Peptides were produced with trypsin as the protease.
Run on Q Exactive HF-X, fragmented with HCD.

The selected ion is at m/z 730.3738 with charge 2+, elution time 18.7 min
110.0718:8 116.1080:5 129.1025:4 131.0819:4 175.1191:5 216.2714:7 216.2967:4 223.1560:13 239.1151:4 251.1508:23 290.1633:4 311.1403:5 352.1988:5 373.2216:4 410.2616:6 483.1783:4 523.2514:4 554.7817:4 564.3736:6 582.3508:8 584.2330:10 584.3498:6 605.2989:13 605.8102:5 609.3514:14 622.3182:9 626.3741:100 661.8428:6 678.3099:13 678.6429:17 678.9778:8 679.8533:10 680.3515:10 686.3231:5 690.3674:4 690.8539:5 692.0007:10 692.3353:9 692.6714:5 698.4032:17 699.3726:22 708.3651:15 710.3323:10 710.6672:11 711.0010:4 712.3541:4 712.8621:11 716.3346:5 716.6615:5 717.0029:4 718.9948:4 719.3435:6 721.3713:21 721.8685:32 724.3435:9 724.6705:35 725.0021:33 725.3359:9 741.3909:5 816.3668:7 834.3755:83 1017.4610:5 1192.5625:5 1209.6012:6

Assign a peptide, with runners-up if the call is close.
HLTHTEDPRRPT, firm, 99%

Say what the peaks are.
373.2216: y3, 626.3741: y5, 741.3909: y6, 554.7817: y9 2+, 1209.6012: y10, 605.2989: y10 2+, 661.8428: y11 2+, 251.1508: b2, 352.1988: b3, 719.3435: b6, 834.3755: b7, 622.3182: b10 2+, 609.3514: y5-NH3, 1192.5625: y10-NH3, 816.3668: b7-H2O, 223.1560: a2, 721.3713: prec-H2O 2+, 721.8685: prec-NH3 2+, 239.1151: TH internal, 410.2616: PRR internal, 110.0718: immonium H

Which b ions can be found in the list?
b2, b3, b6, b7 and b10.